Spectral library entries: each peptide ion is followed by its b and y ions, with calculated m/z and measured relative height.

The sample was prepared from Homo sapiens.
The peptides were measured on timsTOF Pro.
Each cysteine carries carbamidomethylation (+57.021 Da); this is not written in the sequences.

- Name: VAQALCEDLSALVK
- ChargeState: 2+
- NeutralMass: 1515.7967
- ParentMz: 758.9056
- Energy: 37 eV
mass | int | label
:-: | :-: | :-:
745.445 | 100 | y7+
630.419 | 75 | y6+
299.171 | 62 | b3+
643.323 | 61 | b6+
517.334 | 58 | y5+
874.488 | 56 | y8+
370.208 | 55 | b4+
359.265 | 54 | y3+
483.293 | 50 | b5+
1034.519 | 49 | y9+
430.302 | 38 | y4+
1147.603 | 34 | y10+
1218.640 | 24 | y11+
1346.698 | 15 | y12+

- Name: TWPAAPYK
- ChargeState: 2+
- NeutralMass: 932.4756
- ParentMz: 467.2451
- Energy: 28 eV
mass | int | label
:-: | :-: | :-:
646.356 | 100 | y6+
407.229 | 50 | y3+
478.266 | 24 | y4+
288.134 | 17 | b2+
549.303 | 17 | y5+
832.435 | 14 | y7+
310.176 | 6 | y2+

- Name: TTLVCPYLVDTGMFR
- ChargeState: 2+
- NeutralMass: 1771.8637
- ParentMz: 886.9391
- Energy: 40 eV
mass | int | label
:-: | :-: | :-:
825.392 | 100 | y7+
1358.623 | 80 | y11+
510.249 | 73 | y4+
1198.593 | 71 | y10+
1162.581 | 67 | b10+
415.255 | 66 | b4+
1047.554 | 65 | b9+
1101.540 | 61 | y9+
1457.692 | 52 | y12+
611.297 | 44 | y5+
726.324 | 37 | y6+
948.486 | 31 | b8+
835.402 | 18 | b7+

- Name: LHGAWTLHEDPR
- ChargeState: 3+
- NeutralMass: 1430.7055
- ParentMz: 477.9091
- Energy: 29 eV
mass | int | label
:-: | :-: | :-:
272.172 | 100 | y2+
653.300 | 83 | y5+
766.384 | 59 | y6+
580.778 | 51 | b10++
379.209 | 49 | b4+
867.432 | 45 | y7+
1053.511 | 38 | y8+
666.336 | 37 | b6+
516.241 | 32 | y4+
565.288 | 26 | b5+

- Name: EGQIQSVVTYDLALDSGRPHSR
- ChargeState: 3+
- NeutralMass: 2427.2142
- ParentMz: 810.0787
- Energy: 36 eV
mass | int | label
:-: | :-: | :-:
936.982 | 100 | y17++
1057.553 | 96 | y19++
315.130 | 91 | b3+
742.373 | 91 | b7+
1001.011 | 90 | y18++
496.263 | 86 | y4+
662.342 | 86 | y12++
843.932 | 66 | y15++
604.828 | 64 | y11++
743.873 | 63 | y13++
794.397 | 61 | y14++
893.466 | 61 | y16++
643.305 | 59 | b6+
796.417 | 54 | y7+

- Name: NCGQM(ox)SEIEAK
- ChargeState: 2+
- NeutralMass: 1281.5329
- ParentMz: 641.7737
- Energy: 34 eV
mass | int | label
:-: | :-: | :-:
676.351 | 100 | y6+
460.277 | 79 | y4+
823.387 | 73 | y7+
1065.398 | 65 | b9+
1008.467 | 62 | y9+
589.319 | 56 | y5+
460.161 | 55 | b4+
347.193 | 50 | y3+
275.081 | 48 | b2+
218.150 | 39 | y2+
1168.497 | 36 | y10+
951.445 | 31 | y8+

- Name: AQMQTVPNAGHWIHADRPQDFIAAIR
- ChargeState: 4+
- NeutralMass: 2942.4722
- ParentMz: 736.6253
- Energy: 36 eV
mass | int | label
:-: | :-: | :-:
686.870 | 100 | y12++
1037.540 | 69 | y18++
403.232 | 69 | y7++
593.838 | 68 | y10++
568.269 | 65 | b11++
1002.022 | 65 | y17++
904.981 | 62 | y15++
1243.146 | 60 | y22++
1307.175 | 58 | y23++
543.361 | 54 | y5+
755.400 | 51 | y13++
1143.088 | 50 | y20++
1094.562 | 49 | y19++
690.430 | 47 | y6+
331.143 | 34 | b3+
786.380 | 29 | b14++
1030.568 | 19 | y9+

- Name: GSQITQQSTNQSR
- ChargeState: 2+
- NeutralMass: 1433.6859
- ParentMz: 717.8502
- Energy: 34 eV
mass | int | label
:-: | :-: | :-:
948.449 | 100 | y8+
605.300 | 96 | y5+
504.252 | 88 | y4+
1162.581 | 77 | y10+
273.119 | 74 | b3+
692.332 | 63 | y6+
820.391 | 62 | y7+
830.400 | 58 | b8+
1049.497 | 57 | y9+
487.251 | 28 | b5+

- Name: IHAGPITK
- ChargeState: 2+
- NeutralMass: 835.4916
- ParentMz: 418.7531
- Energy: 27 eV
mass | int | label
:-: | :-: | :-:
586.356 | 100 | y6+
723.415 | 52 | y7+
476.262 | 39 | b5+
589.346 | 34 | b6+
251.150 | 29 | b2+
515.319 | 28 | y5+
322.187 | 24 | b3+
361.245 | 22 | y3+
248.160 | 21 | y2+
690.393 | 18 | b7+
379.209 | 14 | b4+
458.297 | 14 | y4+

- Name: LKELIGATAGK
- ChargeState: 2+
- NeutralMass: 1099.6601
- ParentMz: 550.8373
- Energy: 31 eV
mass | int | label
:-: | :-: | :-:
275.171 | 100 | y3+
859.488 | 98 | y9+
204.134 | 89 | y2+
954.562 | 82 | b10+
484.313 | 79 | b4+
371.229 | 77 | b3+
447.256 | 76 | y5+
730.446 | 69 | y8+
826.503 | 68 | b8+
376.219 | 67 | y4+
617.362 | 66 | y7+
504.278 | 64 | y6+
987.583 | 54 | y10+
597.397 | 44 | b5+

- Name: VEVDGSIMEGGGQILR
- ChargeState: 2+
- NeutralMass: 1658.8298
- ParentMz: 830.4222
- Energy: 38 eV
mass | int | label
:-: | :-: | :-:
960.493 | 100 | y9+
529.346 | 73 | y4+
1372.641 | 45 | b14+
700.410 | 44 | y7+
1073.577 | 44 | y10+
829.453 | 43 | y8+
229.118 | 41 | b2+
700.351 | 39 | b7+
1217.631 | 37 | y12+
288.203 | 33 | y2+
587.267 | 32 | b6+
500.235 | 31 | b5+
443.214 | 29 | b4+
643.389 | 29 | y6+
1332.658 | 29 | y13+
328.187 | 29 | b3+
1074.477 | 26 | b11+
1560.769 | 25 | y15+
1160.609 | 16 | y11+
960.434 | 16 | b9+
831.392 | 15 | b8+
586.367 | 12 | y5+